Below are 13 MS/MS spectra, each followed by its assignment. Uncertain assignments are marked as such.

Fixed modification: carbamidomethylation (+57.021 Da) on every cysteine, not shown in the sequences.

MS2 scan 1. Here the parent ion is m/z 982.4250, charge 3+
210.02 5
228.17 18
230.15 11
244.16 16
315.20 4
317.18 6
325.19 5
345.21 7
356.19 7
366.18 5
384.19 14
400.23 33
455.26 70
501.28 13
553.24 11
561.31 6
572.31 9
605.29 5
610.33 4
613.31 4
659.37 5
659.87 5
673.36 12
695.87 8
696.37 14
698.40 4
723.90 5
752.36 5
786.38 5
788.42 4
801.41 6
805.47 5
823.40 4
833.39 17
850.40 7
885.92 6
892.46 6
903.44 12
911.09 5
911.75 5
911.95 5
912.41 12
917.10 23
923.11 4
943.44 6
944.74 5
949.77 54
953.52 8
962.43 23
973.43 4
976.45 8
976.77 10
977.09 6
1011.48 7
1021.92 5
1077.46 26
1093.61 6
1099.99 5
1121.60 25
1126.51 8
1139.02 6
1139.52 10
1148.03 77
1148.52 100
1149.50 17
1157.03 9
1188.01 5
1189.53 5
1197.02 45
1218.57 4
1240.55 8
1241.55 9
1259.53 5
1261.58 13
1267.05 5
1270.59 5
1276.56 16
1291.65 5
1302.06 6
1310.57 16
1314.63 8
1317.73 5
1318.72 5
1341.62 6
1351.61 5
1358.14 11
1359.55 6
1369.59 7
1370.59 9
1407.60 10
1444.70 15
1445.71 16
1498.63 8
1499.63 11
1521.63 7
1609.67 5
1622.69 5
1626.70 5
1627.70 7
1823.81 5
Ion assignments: y3 +PQR (400.23), y4 +T (501.28), y5 +A (572.31), y6 +T (673.36), y7 +C (833.39), y8 +E (962.43), y9 +D (1077.46), y11 +QA (1276.56), y12 +M (1407.60), y13 +N (1521.63), y14 +T (1622.69), y18²⁺ (1021.92), y21²⁺ +PPR (1197.02), y24²⁺ +SGT(ph) (1359.55), b2 +VK (228.17), b3 +S (315.20), b5 +GT(ph) (553.24), b8 +PPR (903.44), y11-NH3 (1259.53), y21-H3PO4²⁺ (1148.03), y21-H2O²⁺ (1188.01), y23-H3PO4²⁺ (1267.05), y24-H3PO4²⁺ (1310.57), b5-H3PO4 (455.26), b7-H3PO4²⁺ (325.19), b8-H3PO4 (805.47), b12-H3PO4²⁺ (613.31), b15-H3PO4²⁺ (786.38), b16-H3PO4²⁺ (850.40), b17-H3PO4²⁺ (885.92), b18-H3PO4²⁺ (943.44), prec-H3PO4³⁺ (949.77), y21-H3PO4²⁺ 13C (1148.52)
Suggested sequence: VKSGT(ph)PPRPGS(ph)VTNMQADECTATPQR [95%]

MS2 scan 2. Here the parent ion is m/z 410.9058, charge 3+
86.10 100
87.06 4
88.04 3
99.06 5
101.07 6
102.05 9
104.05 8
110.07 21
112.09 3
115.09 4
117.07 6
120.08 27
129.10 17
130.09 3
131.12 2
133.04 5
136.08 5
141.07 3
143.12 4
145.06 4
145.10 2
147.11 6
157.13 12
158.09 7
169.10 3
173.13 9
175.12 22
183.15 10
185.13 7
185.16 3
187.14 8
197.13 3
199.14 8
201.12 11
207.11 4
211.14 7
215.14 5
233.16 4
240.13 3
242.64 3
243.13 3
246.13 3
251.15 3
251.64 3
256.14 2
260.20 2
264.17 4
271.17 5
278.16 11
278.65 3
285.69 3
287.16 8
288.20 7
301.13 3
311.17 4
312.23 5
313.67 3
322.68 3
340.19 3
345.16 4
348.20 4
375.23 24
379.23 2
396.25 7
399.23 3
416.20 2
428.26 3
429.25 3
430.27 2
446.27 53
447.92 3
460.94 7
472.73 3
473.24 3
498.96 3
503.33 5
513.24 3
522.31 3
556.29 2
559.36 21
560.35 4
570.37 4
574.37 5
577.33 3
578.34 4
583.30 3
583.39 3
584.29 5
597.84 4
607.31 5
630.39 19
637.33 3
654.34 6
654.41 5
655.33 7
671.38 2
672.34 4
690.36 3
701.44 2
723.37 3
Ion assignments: y1 +R (175.12), y2 +L (288.20), y3 +S (375.23), y4 +A (446.27), y5 +L (559.36), y6 +A (630.39), b6 (672.34), y1-NH3 (158.09), y2-NH3 (271.17), y4-H2O (428.26), b2-NH3 (240.13), b2-H2O²⁺ (120.08), b4-NH3 (513.24), b5-H2O (583.30), b5-NH3 (584.29), b6-H2O (654.34), b6-NH3 (655.33), a1 (101.07), int LA-CO (157.13), int SL-CO (173.13), int LA (185.13), int SL (201.12), int CLA (345.16), int CLAA (416.20), L/I immonium (86.10), R-NH3 immonium (112.09), C(cam) immonium (133.04), y5 13C (560.35)
Suggested sequence: QKCLAALASLR [99%]

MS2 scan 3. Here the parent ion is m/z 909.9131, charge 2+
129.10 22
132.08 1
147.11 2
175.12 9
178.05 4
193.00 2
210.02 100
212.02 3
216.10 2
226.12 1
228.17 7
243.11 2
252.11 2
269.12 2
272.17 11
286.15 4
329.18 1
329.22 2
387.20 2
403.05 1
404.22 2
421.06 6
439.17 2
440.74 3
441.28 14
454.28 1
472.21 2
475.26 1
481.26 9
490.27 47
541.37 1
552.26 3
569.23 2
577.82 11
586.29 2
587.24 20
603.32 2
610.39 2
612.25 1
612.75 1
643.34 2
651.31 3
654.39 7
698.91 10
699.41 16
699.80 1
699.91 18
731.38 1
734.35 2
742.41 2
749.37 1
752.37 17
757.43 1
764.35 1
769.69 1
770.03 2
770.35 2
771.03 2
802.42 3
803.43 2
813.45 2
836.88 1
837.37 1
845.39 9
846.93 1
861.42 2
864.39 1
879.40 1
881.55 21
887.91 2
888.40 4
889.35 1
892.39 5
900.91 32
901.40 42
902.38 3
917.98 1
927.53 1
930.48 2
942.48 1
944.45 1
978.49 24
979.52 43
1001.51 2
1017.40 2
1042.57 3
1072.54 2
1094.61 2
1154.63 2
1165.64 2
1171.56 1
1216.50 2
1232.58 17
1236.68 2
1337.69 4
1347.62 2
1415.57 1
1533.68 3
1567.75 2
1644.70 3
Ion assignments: y1 +R (175.12), y3 +TQ (404.22), y4 +A (475.26), y5 +Q (603.32), y6 +Q (731.38), y7 +A (802.42), y8 +Q (930.48), y9 +A (1001.51), y10 +A (1072.54), y11 +C (1232.58), y14 +GED (1533.68), y15²⁺ +R (845.39), b2 +ER (286.15), b4 +GE (472.21), b5 +D (587.24), b8 +CAA (889.35), b9 +Q (1017.40), b11 +AQ (1216.50), b15 (1644.70), y3-NH3 (387.20), y5-NH3 (586.29), y15-NH3²⁺ (836.88), b2-NH3 (269.12), b5-H2O (569.23), b13-NH3²⁺ (699.80), prec-H2O²⁺ (900.91), prec-NH3²⁺ (901.40), y7 13C (803.43)
Suggested sequence: ERGEDCAAQAQQATQR [99%]

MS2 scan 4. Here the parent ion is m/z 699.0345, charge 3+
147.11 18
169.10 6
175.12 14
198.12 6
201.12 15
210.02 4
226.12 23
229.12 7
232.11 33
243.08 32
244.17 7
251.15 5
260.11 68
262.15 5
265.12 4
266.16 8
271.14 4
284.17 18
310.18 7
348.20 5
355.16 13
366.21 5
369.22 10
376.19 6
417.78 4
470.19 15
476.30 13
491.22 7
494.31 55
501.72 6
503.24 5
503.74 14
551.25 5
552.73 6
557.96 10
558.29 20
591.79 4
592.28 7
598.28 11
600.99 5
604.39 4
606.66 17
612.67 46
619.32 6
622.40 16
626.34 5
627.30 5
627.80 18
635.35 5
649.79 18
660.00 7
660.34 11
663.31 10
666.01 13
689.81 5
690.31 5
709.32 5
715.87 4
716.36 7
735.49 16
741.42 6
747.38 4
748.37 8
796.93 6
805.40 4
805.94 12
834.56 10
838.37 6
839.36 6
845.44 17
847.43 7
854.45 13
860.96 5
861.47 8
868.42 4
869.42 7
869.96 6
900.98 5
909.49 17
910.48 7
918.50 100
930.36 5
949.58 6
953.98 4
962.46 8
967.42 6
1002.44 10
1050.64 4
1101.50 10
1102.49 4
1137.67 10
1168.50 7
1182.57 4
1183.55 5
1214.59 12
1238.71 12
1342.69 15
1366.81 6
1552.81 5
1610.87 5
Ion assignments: y1 +K (147.11), y2 +H (284.17), y4 +PL (494.31), y5 +K (622.40), y6 +L (735.49), y7 +V (834.56), y7²⁺ (417.78), y8 +D (949.58), y10 +ST (1137.67), y11 +T (1238.71), y12 +K (1366.81), y13²⁺ +D (741.42), y14 +E (1610.87), y14²⁺ (805.94), y15²⁺ +Q (869.96), y16²⁺ +P (918.50), y16³⁺ (612.67), y17³⁺ +C (666.01), b2 +VC (260.11), y2-H2O (266.16), y4-H2O (476.30), y14-H2O²⁺ (796.93), y15-H2O²⁺ (860.96), y16-H2O²⁺ (909.49), b7-H2O (839.36), a2 (232.11), int PLH (348.20), int PQE (355.16), int PQED (470.19), int PQEDK (598.28), y15-H2O²⁺ 13C (861.47)
Suggested sequence: VCPQEDKTSTDVLKPLHK [99%]

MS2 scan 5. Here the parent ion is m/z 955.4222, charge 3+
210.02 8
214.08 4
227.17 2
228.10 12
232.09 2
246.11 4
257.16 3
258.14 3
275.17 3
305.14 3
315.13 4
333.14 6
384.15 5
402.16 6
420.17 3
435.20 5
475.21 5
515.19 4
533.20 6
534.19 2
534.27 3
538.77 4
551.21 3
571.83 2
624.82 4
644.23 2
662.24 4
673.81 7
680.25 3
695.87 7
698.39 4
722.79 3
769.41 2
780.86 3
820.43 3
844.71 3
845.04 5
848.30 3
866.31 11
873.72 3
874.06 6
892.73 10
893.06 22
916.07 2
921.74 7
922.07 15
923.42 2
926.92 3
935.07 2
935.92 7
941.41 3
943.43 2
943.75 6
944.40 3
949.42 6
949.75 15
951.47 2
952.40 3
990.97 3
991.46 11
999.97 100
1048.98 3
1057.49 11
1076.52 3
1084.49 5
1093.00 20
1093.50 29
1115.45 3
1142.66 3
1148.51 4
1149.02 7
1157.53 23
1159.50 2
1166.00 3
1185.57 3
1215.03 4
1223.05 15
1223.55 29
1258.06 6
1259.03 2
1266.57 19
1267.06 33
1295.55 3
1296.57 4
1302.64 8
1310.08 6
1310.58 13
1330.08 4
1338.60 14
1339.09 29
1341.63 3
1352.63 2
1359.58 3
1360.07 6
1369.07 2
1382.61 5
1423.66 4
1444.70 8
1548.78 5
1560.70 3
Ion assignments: y2 +QK (275.17), y3 +C (435.20), y4 +V (534.27), y8 (1076.52), y8²⁺ (538.77), y12 (1560.70), y12²⁺ (780.86), y16²⁺ (999.97), y17²⁺ +D (1057.49), y18²⁺ +A (1093.00), y19²⁺ +E (1157.53), y20²⁺ +M (1223.05), y21²⁺ +S (1266.57), y22²⁺ +S (1310.08), y22³⁺ (873.72), y23²⁺ +G (1338.60), y23³⁺ (892.73), y24³⁺ +S (921.74), b3 +TSG (246.11), b4 +S (333.14), b5 +S (420.17), b6 +M (551.21), b7 +E (680.25), b9 +AD (866.31), b21²⁺ (1166.00), b23²⁺ +VC (1295.55), b24²⁺ +Q (1359.58), y2-H2O (257.16), y2-NH3 (258.14), y16-H2O²⁺ (990.97), y16-NH3²⁺ (991.46), y17-NH3²⁺ (1048.98), y18-NH3²⁺ (1084.49), y19-H2O²⁺ (1148.51), y19-NH3²⁺ (1149.02), y21-NH3²⁺ (1258.06), y23-NH3²⁺ (1330.08), b3-H2O (228.10), b4-H2O (315.13), b5-H2O (402.16), b6-H2O (533.20), b7-H2O (662.24), b9-H2O (848.30), a4 (305.14), prec-H2O³⁺ (949.42), prec-NH3³⁺ (949.75), int SGS-H2O (214.08), int SGS (232.09), y22³⁺ 13C (874.06), y23³⁺ 13C (893.06), y24³⁺ 13C (922.07), y18²⁺ 13C (1093.50), y20²⁺ 13C (1223.55), y21²⁺ 13C (1267.06), y22²⁺ 13C (1310.58), y23²⁺ 13C (1339.09), b24²⁺ 13C (1360.07)
Suggested sequence: TSGSSMEADPNARPEEEARWEVCQK [99%]

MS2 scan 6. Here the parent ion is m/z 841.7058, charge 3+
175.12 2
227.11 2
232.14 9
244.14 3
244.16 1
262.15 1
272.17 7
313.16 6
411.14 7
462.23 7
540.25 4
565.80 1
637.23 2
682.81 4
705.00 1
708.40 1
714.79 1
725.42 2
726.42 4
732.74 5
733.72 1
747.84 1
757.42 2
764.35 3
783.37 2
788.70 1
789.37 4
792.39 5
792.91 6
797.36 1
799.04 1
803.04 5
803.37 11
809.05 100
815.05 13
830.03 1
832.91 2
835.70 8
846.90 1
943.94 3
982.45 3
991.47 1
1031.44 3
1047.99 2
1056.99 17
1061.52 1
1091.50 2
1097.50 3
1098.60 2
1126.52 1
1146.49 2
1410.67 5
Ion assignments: none made
Suggested sequence: none found

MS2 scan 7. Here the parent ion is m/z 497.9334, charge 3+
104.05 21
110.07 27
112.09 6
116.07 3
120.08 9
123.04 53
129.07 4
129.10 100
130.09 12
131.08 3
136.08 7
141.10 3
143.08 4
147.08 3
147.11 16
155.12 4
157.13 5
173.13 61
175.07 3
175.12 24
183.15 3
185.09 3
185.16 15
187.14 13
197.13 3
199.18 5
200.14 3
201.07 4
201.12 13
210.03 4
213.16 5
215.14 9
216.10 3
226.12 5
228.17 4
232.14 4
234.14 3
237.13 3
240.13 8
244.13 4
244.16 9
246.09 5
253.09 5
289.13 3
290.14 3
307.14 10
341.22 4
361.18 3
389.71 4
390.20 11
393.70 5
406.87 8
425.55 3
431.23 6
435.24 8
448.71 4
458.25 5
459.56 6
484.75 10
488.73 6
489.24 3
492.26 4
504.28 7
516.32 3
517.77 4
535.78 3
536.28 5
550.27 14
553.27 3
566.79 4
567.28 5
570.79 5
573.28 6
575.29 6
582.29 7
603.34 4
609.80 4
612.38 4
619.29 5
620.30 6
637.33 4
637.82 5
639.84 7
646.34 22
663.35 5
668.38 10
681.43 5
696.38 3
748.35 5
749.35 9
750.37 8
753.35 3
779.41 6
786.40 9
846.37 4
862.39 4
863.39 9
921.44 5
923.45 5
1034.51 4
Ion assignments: y1 +K (147.11), y2 +C (307.14), y3 +K (435.24), y4 +D (550.27), y5 +L (663.35), y6 +S (750.37), y8 +GN (921.44), y9 +L (1034.51), y9²⁺ (517.77), y10²⁺ +E (582.29), y11²⁺ +K (646.34), y11³⁺ (431.23), b2 +TV (201.12), y1-H2O (129.10), y1-NH3 (130.09), y2-H2O (289.13), y10-H2O²⁺ (573.28), y11-H2O²⁺ (637.33), y11-NH3²⁺ (637.82), a2 (173.13), prec-NH3³⁺ (492.26)
Suggested sequence: TVKELGNSLDKCK [99%]

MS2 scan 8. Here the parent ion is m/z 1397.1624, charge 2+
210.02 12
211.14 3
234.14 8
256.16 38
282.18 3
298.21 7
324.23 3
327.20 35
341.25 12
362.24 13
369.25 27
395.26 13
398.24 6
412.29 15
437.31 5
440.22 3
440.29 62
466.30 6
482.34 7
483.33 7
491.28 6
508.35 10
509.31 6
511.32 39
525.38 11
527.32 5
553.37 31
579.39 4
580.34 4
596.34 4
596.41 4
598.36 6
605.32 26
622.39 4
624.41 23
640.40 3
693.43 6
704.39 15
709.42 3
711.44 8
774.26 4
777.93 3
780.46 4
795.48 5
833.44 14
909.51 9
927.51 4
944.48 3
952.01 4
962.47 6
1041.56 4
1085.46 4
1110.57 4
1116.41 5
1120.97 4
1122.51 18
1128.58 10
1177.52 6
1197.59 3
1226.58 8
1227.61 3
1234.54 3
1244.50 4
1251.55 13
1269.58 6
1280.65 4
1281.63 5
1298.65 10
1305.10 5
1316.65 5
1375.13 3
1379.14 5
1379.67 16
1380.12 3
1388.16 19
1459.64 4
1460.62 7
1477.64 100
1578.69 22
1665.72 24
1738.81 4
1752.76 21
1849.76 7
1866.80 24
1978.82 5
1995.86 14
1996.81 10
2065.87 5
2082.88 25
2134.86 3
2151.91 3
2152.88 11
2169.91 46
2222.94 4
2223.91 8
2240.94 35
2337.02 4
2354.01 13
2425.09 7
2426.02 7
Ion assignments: y2 +SK (234.14), y3 +K (362.24), y4 +E (491.28), y5 +N (605.32), y6 +V (704.39), y7 +E (833.44), y8 +E (962.47), y9 +C (1122.51), y10 +E (1251.55), y12 +PE (1477.64), y13 +T (1578.69), y14 +S (1665.72), y15 +S (1752.76), y16 +N (1866.80), y17 +E (1995.86), y18 +S (2082.88), y19 +S (2169.91), y19²⁺ (1085.46), y20 +A (2240.94), y20²⁺ (1120.97), y21 +L (2354.01), y21²⁺ (1177.52), y23²⁺ +LA (1269.58), y24²⁺ +A (1305.10), b3 +LAA (256.16), b4 +L (369.25), b5 +A (440.29), b6 +L (553.37), b7 +A (624.41), b8 +S (711.44), b10 +SE (927.51), b11 +N (1041.56), b12 +S (1128.58), b14 +ST (1316.65), y12-H2O (1459.64), y12-NH3 (1460.62), y16-NH3 (1849.76), y17-NH3 (1978.82), y18-NH3 (2065.87), y19-H2O (2151.91), y19-NH3 (2152.88), y20-H2O (2222.94), y20-NH3 (2223.91), y21-NH3 (2337.02), b8-H2O (693.43), b9-H2O (780.46), b10-H2O (909.51), b12-H2O (1110.57), b14-H2O (1298.65), a4 (341.25), a5 (412.29), a6 (525.38), a7 (596.41), prec-H2O²⁺ (1388.16), int LAL (298.21), int AALA (327.20), int PEECEE (774.26)
Suggested sequence: LAALALASSENSSTPEECEEVNEKSK [99%]

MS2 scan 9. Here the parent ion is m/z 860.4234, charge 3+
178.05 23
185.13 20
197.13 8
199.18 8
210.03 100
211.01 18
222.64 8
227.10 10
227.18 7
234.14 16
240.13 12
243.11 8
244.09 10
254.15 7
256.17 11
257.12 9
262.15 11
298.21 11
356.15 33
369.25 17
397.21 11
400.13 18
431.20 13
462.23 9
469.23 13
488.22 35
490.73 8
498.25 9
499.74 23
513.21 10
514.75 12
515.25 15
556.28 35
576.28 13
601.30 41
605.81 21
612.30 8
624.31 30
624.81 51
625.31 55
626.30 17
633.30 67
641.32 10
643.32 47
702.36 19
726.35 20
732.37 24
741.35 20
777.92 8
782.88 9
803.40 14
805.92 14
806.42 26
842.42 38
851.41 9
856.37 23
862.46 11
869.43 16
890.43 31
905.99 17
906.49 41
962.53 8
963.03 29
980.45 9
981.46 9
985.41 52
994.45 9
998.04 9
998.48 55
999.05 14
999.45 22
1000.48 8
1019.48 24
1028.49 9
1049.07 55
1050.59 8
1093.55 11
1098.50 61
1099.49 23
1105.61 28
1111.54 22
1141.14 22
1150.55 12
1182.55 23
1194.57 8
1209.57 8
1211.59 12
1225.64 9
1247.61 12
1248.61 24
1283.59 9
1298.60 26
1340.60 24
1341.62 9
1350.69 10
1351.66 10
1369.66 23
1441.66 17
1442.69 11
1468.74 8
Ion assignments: y2 +SK (234.14), y3 +Y (397.21), y4 +T (498.25), y5 +N (612.30), y6 +E (741.35), y7 +D (856.37), y8 +E (985.41), y9 +L (1098.50), y10 +L (1211.59), y11 +S (1298.60), y12 +A (1369.66), y13 +V (1468.74), b2 +QQ (257.12), b5 +CIL (643.32), b7 +PE (869.43), b8 +E (998.48), b9 +I (1111.54), y10-NH3 (1194.57), y13-NH3²⁺ (726.35), y14-NH3²⁺ (782.88), b3-NH3 (400.13), b4-NH3 (513.21), b5-H2O (625.31), b5-NH3 (626.30), b7-H2O (851.41), b8-H2O (980.45), b8-NH3 (981.46), b9-H2O (1093.55), b12-H2O (1350.69), b12-NH3 (1351.66), int PEE (356.15), int LPEE (469.23), y9 13C (1099.49)
Suggested sequence: QQCILPEEIVASLLEDENTYSK [99%]

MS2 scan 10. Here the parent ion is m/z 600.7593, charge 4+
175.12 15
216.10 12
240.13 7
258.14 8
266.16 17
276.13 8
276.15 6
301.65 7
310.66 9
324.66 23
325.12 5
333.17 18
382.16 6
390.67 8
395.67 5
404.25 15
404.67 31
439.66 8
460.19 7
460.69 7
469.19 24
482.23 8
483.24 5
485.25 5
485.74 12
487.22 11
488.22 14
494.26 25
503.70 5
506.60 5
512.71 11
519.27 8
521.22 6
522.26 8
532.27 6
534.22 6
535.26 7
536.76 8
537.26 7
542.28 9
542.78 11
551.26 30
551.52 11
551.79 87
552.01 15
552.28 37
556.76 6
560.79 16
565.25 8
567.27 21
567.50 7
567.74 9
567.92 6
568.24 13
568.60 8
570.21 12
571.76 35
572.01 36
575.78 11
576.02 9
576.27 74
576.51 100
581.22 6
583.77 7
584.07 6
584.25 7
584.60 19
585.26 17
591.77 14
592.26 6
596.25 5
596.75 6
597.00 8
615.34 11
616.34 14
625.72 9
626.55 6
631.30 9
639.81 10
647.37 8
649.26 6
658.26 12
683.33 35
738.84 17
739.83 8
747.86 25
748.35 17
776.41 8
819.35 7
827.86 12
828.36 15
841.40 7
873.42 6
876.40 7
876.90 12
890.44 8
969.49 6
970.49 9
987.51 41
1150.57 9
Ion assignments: y2 +EK (276.15), y3 +K (404.25), y4 +D (519.27), y5 +K (647.37), y6 +E (776.41), y7 +N (890.44), y8 +P (987.51), y8²⁺ (494.26), y9 +Y (1150.57), y9²⁺ (575.78), y10²⁺ +Q (639.81), y11²⁺ +S (683.33), y12²⁺ +E (747.86), y13²⁺ +C (827.86), y14²⁺ +P (876.40), y14³⁺ (584.60), b2 +HK (266.16), b4 +SE (482.23), b5²⁺ +S(ph) (325.12), b10²⁺ (625.72), y2-H2O (258.14), y7-NH3 (873.42), y8-H2O (969.49), y8-NH3 (970.49), y8-H2O²⁺ (485.25), y8-NH3²⁺ (485.74), y9-NH3²⁺ (567.27), y10-NH3²⁺ (631.30), y12-H2O²⁺ (738.84), y13-NH3²⁺ (819.35), b5-H3PO4 (551.26), b5-H3PO4²⁺ (276.13), b6-H3PO4²⁺ (324.66), b7-H3PO4²⁺ (404.67), b8-H3PO4²⁺ (469.19), b9-H3PO4²⁺ (512.71), b11-H3PO4²⁺ (658.26), prec-H3PO4⁴⁺ (576.27), prec-H2O⁴⁺ (596.25), int SQ (216.10), prec-H3PO4⁴⁺ 13C (576.51), y12²⁺ 13C (748.35), y13²⁺ 13C (828.36), y14²⁺ 13C (876.90)
Suggested sequence: HKSES(ph)PCESQYPNEKDKEK [85%] / HKS(ph)ESPCESQYPNEKDKEK [15%]
The fragments leave the site open.

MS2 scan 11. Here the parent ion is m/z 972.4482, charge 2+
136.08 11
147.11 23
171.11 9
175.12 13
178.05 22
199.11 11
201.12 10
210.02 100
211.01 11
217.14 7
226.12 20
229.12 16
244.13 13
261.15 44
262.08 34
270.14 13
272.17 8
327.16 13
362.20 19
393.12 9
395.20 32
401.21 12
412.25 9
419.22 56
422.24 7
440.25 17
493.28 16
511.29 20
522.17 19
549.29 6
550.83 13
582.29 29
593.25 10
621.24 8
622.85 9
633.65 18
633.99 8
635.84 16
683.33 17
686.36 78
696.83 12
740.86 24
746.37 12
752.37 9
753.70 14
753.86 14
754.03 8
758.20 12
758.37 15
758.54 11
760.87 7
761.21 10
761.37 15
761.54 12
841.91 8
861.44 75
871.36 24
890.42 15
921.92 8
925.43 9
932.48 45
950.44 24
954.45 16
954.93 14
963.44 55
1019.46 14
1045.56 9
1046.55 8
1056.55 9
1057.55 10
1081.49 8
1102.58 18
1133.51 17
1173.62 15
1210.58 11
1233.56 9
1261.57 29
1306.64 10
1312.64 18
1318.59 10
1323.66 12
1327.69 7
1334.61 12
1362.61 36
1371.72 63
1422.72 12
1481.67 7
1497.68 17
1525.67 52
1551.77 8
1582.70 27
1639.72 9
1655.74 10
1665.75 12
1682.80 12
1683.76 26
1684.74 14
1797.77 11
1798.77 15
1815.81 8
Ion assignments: y1 +K (147.11), y2 +N (261.15), y3 +T (362.20), y4 +G (419.22), y5 +Y (582.29), y6 +T (683.33), y8 +NQ (925.43), y10 +RE (1210.58), y11 +L (1323.66), y12 +V (1422.72), y13 +E (1551.77), y14 +M (1682.80), y14²⁺ (841.91), y15²⁺ +C (921.92), b2 +TC (262.08), b3 +M (393.12), b4 +E (522.17), b5 +V (621.24), b7 +LR (890.42), b8 +E (1019.46), b9 +N (1133.51), b10 +Q (1261.57), b11 +T (1362.61), b12 +Y (1525.67), b13 +G (1582.70), b15 +TN (1797.77), y2-NH3 (244.13), y4-H2O (401.21), y11-NH3 (1306.64), a5 (593.25), a10 (1233.56), a11 (1334.61), a12 (1497.68), prec-H2O²⁺ (963.44), Y immonium (136.08), b15 13C (1798.77)
Suggested sequence: TCMEVLRENQTYGTNK [99%]

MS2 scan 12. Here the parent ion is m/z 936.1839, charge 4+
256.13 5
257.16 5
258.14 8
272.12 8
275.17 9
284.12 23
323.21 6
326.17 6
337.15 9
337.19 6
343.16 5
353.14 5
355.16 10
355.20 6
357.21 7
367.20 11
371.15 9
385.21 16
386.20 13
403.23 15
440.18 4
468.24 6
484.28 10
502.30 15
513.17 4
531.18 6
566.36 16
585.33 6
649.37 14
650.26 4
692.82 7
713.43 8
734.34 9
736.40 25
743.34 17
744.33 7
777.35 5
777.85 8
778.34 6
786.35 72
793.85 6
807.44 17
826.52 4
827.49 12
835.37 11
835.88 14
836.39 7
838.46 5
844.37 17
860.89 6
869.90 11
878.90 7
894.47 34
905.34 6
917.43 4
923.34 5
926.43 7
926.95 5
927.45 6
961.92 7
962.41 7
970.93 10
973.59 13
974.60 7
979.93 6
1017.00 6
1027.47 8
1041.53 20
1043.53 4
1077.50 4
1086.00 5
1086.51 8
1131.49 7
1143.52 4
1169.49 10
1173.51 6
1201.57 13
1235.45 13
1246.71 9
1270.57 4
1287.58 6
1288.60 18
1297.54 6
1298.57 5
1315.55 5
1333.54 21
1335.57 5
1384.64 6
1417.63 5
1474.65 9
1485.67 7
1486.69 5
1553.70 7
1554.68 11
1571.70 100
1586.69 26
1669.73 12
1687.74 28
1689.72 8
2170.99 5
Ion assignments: y2 +QK (275.17), y3 +Q (403.23), y4 +V (502.30), y5 +F (649.37), y6 +S (736.40), y7 +A (807.44), y8 +S (894.47), y9 +F (1041.53), y10 +C (1201.57), y11 +S (1288.60), y12 +E (1417.63), y13 +G (1474.65), y14 +P (1571.70), y14²⁺ (786.35), b12 (1173.51), b13 +C (1333.54), b16 +PGV (1586.69), b16²⁺ (793.85), b17 +T (1687.74), b17²⁺ (844.37), b20²⁺ +PSS (979.93), b22 +IV (2170.99), b22²⁺ (1086.00), y2-H2O (257.16), y2-NH3 (258.14), y3-H2O (385.21), y3-NH3 (386.20), y11-H2O (1270.57), y14-H2O (1553.70), y14-NH3 (1554.68), y14-H2O²⁺ (777.35), y14-NH3²⁺ (777.85), y17-H2O²⁺ (926.95), y17-NH3²⁺ (927.45), b5-H2O (440.18), b13-H2O (1315.55), b17-H2O (1669.73), b17-H2O²⁺ (835.37), b20-H2O²⁺ (970.93), b21-H2O²⁺ (1027.47), a3 (272.12), int PTG (256.13), int PGE (284.12), int SPTG (343.16), int PGVT (355.20), int PGES (371.15), int PSSIV (484.28), int PGESC (531.18), y14-NH3²⁺ 13C (778.34), b17-H2O²⁺ 13C (835.88), b17-H2O²⁺ 13C2 (836.39), b22²⁺ 13C (1086.51)
Suggested sequence: DSPTGSSGSFHLCPGVTPSSIVPGESCFSASFVQQK [99%]

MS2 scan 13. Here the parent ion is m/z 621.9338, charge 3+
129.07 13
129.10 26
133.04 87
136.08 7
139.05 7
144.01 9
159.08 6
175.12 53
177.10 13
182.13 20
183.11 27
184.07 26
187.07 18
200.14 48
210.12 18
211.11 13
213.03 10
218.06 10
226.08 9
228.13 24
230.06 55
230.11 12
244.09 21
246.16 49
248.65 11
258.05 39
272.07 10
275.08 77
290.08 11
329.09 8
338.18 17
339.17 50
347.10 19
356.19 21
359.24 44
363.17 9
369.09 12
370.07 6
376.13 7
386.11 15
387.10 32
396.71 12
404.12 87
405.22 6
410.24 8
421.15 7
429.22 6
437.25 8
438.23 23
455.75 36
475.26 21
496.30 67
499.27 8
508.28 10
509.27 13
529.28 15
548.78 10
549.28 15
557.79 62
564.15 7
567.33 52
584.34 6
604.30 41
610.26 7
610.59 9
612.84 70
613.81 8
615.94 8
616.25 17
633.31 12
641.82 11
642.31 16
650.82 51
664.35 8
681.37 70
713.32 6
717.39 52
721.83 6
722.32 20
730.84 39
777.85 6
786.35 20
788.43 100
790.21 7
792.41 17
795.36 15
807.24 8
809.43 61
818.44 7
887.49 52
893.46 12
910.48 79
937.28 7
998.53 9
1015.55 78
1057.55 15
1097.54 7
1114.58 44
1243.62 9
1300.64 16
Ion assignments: y1 +R (175.12), y2 +A (246.16), y3 +L (359.24), y4 +H (496.30), y4²⁺ (248.65), y5 +A (567.33), y6 +N (681.37), y7 +Q (809.43), y7²⁺ (405.22), y8 +T (910.48), y8²⁺ (455.75), y9 +F (1057.55), y9²⁺ (529.28), y10 +G (1114.58), y10²⁺ (557.79), y11 +E (1243.62), y12 +G (1300.64), y12²⁺ (650.82), y13²⁺ +C (730.84), y14²⁺ +E (795.36), b2 +CN (275.08), b3 +E (404.12), b4 +C (564.15), b7 +GEG (807.24), y6-NH3 (664.35), y7-NH3 (792.41), y7-NH3²⁺ (396.71), y8-NH3 (893.46), y10-NH3 (1097.54), y10-H2O²⁺ (548.78), y10-NH3²⁺ (549.28), y12-H2O²⁺ (641.82), y12-NH3²⁺ (642.31), y13-H2O²⁺ (721.83), y13-NH3²⁺ (722.32), y14-H2O²⁺ (786.35), b2-NH3 (258.05), b3-H2O (386.11), b3-NH3 (387.10), b7-NH3 (790.21), b8-NH3 (937.28), a1 (133.04), a3 (376.13), prec-NH3³⁺ (616.25), int GE-CO (159.08), int GE (187.07), int CG (218.06), int NE-H2O (226.08), int TQ (230.11), int NE (244.09), int EC-H2O (272.07), int EC (290.08), int ECG-H2O (329.09), int ECG (347.10)
Suggested sequence: CNECGEGFTQNAHLAR [99%]

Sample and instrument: The biological material was derived from Mus musculus. Instrument = Q Exactive Plus.